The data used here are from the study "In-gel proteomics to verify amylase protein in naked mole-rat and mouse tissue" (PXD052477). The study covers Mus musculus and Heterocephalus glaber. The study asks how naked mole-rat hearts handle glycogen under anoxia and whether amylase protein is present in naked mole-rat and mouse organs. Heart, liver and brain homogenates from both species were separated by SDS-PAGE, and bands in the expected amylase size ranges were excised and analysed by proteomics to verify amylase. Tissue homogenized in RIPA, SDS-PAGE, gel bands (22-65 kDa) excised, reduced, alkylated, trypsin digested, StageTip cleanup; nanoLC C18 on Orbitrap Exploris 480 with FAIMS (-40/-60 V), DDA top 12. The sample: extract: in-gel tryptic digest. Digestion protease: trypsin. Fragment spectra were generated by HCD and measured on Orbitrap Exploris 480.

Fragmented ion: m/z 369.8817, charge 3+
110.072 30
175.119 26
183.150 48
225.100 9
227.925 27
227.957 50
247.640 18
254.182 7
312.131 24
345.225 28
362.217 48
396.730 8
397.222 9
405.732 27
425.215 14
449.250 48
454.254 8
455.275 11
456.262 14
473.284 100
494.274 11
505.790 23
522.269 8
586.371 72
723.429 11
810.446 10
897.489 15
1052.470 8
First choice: PISSHIQVAR (prob. 99%)
PTMs: none | Precursor mass error: +3.3 ppm | Intensity explained: 82% | Backbone bonds with an ion: 8 of 9 | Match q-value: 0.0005 | Neutral mass: 1106.623 Da | Termini: one end was not made by the enzyme | Order not fixed by the main ion series: V8-A9
Assigned peaks: immonium H (110.072), y_1 (175.119), a_2 (183.150), int(SH) (225.100), int(SSH) (312.131), y_3 (345.225), y_6(2+) (362.217), y_7-H2O(2+) (396.730), y_7-NH3(2+) (397.222), y_7(2+) (405.732), int(ISSH) (425.215), y_8(2+) (449.250), y_4-H2O (455.275), y_4-NH3 (456.262), y_4 (473.284), a_5 (494.274), y_9(2+) (505.790), b_5 (522.269), y_5 (586.371), y_6 (723.429), y_8 (897.489)